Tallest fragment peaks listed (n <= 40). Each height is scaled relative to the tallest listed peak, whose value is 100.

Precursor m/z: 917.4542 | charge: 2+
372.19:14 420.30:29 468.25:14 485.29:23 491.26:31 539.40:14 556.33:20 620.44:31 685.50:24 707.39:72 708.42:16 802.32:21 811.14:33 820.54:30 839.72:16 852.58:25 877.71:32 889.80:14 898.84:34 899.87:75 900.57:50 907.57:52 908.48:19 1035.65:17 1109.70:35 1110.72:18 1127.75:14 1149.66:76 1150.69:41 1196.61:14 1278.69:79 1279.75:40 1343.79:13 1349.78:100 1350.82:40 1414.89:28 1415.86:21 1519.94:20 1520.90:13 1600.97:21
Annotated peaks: 420.30 [y3 +WSK] | 491.26 [y4 +A] | 620.44 [y5 +E] | 707.39 [y6 +S] | 820.54 [y7 +L] | 907.57 [y8 +S] | 1035.65 [y9 +Q] | 1149.66 [y10 +N] | 1278.69 [y11 +E] | 1349.78 [y12 +A] | 1519.94 [y14 +GL] | 811.14 [y15^2 +T] | 839.72 [y16^2 +G] | 372.19 [b4] | 485.29 [b5 +L] | 556.33 [b6 +A] | 685.50 [b7 +E] | 1127.75 [b11] | 1343.79 [b13 +SE] | 1414.89 [b14 +A] | 1600.97 [b15 +W] | 539.40 [b6-NH3] | 1109.70 [b11-H2O] | 1196.61 [b12-H2O] | 708.42 [y6+i] | 1110.72 [b11-H2O+i] | 1150.69 [y10+i] | 1279.75 [y11+i] | 1350.82 [y12+i] | 1415.86 [b14+i] | 1520.90 [y14+i]
Match: (cam)-VGTGLAENQSLSEAWSK
Conf.: 75%
Observed mass: 1832.894 Da

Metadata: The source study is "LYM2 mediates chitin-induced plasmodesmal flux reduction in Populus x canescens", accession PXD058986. Sample origin: Populus tremula x Populus alba. Conditions of this sample: strain: INRA 717-1B4; material: leaf; extract: chitin bead affinity pull-down, SDS-PAGE gel slice in-gel tryptic digest. The proteins were cleaved with trypsin. Source instrument: LTQ Orbitrap Velos. Expect fragment mass errors of up to 0.5 m/z.